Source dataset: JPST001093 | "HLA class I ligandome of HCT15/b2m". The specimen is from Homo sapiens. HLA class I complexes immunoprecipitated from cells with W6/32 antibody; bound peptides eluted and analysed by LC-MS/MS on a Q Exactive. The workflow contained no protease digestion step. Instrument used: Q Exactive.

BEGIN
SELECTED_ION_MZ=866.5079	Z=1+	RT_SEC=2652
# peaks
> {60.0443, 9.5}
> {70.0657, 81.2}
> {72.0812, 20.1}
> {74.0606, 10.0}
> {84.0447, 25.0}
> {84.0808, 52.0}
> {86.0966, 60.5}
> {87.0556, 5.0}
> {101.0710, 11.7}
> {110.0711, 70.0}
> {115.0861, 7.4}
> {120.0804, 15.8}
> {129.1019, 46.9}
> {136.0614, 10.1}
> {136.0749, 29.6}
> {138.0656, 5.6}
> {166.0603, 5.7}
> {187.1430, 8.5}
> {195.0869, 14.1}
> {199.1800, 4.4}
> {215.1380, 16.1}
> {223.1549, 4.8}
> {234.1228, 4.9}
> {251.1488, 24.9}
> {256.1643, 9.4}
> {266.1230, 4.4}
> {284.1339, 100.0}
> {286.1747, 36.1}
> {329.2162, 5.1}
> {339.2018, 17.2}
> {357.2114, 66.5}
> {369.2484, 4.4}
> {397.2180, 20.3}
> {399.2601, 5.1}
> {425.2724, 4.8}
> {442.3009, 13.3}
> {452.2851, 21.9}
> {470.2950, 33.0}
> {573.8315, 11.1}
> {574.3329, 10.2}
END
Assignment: TLAAIIHGA (secure, 99%)
PTMs: none
Theoretical neutral mass: 865.5022 Da
Explained intensity: 60%
Cleavages seen: 5 of 8
Protein's organism: Homo sapiens
Observed mass: 865.501 Da
Order taken from the database: T1-L2, H7-A9
Peak annotations:
mz,ion
74.0606,a1+
86.0966,imm(L/I)
110.0711,imm(H)
187.1430,a2+
195.0869,internal-HG
215.1380,b2+
223.1549,internal-IH-CO
251.1488,internal-IH
256.1643,internal-LAA
266.1230,y3-H2O+
284.1339,y3+
286.1747,b3+
329.2162,a4+
339.2018,b4-H2O+
357.2114,b4+
369.2484,internal-LAAI
397.2180,y4+
442.3009,a5+
452.2851,b5-H2O+
470.2950,b5+